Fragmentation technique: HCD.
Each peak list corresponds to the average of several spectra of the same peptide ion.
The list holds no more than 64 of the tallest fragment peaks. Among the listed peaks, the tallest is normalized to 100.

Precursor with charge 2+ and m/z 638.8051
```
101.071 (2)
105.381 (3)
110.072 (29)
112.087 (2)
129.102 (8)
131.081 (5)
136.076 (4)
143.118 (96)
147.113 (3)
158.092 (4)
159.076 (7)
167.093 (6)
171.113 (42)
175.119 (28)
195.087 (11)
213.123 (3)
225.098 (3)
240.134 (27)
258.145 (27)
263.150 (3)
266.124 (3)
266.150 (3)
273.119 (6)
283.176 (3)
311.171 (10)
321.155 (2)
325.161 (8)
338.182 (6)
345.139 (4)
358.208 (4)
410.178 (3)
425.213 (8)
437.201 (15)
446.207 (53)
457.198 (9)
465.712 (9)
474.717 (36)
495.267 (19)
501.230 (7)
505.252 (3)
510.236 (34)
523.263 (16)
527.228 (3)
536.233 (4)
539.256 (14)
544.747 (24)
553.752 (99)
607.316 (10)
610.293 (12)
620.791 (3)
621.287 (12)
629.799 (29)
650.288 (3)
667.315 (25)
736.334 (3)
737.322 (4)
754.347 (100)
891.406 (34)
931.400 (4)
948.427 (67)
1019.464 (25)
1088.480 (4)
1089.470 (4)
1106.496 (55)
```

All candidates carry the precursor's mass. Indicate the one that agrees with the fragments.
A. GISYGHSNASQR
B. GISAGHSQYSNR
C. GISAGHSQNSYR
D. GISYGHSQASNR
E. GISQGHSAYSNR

Chosen: C (GISAGHSQNSYR). Matching b and y ions: 8 for A, 16 for B, 18 for C, 8 for D and 12 for E.

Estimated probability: 99%
Matched peaks:
- 101.071: imm. Q
- 110.072: imm. H
- 112.087: imm. R-NH3
- 131.081: int. SA-CO
- 136.076: imm. Y
- 143.118: a2
- 158.092: y1-NH3
- 159.076: int. SA
- 167.093: int. GH-CO
- 171.113: b2
- 175.119: y1
- 195.087: int. GH
- 225.098: int. HS
- 240.134: b3-H2O
- 258.145: b3
- 266.124: int. AGH
- 311.171: b4-H2O
- 321.155: y2-NH3
- 338.182: y2
- 410.178: int. GHSQ
- 425.213: y3
- 437.201: y7-H2O(2+)
- 446.207: y7(2+)
- 465.712: y8-H2O(2+)
- 474.717: y8(2+)
- 495.267: a6
- 501.230: y9-H2O(2+)
- 505.252: b6-H2O
- 510.236: y9(2+)
- 523.263: b6
- 539.256: y4
- 544.747: y10-H2O(2+)
- 553.752: y10(2+)
- 610.293: b7
- 629.799: parent-H2O(2+)
- 650.288: y5-NH3
- 667.315: y5
- 736.334: y6-H2O
- 737.322: y6-NH3
- 754.347: y6
- 891.406: y7
- 931.400: y8-NH3
- 948.427: y8
- 1019.464: y9
- 1088.480: y10-H2O
- 1089.470: y10-NH3
- 1106.496: y10